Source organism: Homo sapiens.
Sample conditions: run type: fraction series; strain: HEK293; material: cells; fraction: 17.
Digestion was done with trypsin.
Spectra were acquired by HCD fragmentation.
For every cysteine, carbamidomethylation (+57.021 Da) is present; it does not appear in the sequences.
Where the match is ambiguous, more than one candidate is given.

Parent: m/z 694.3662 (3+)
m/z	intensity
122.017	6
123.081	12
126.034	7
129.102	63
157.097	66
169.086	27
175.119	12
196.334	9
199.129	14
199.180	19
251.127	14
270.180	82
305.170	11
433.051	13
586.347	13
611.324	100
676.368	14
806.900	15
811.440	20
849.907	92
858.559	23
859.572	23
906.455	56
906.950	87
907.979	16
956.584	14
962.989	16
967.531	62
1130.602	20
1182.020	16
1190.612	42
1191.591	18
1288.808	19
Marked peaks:
| m/z | ion |
|---|---|
| 175.119 | y1 +R |
| 611.324 | y5 |
| 811.440 | y7 +TV |
| 967.531 | y9 +GV |
| 1130.602 | y10 +Y |
| 849.907 | y15²⁺ |
| 906.455 | y16²⁺ +I |
| 962.989 | y17²⁺ +L |
| 157.097 | b1 +[+43.0058]-L |
| 270.180 | b2 +L |
| 129.102 | a1 |
| 906.950 | y16²⁺+i |
Best candidate: [+43.0058]-LLISDTQHYGVTVPHTTR, probability 0.90
Mods: carbamylation on the N-terminus
Elemental formula: C91H145N27O29
Mass error: +3.2 ppm
Bond coverage: 8 of 17
From protein: MAGUK p55 subfamily member 7 (MPP7, Q5T2T1)
Location: 388-405
Taxon: Homo sapiens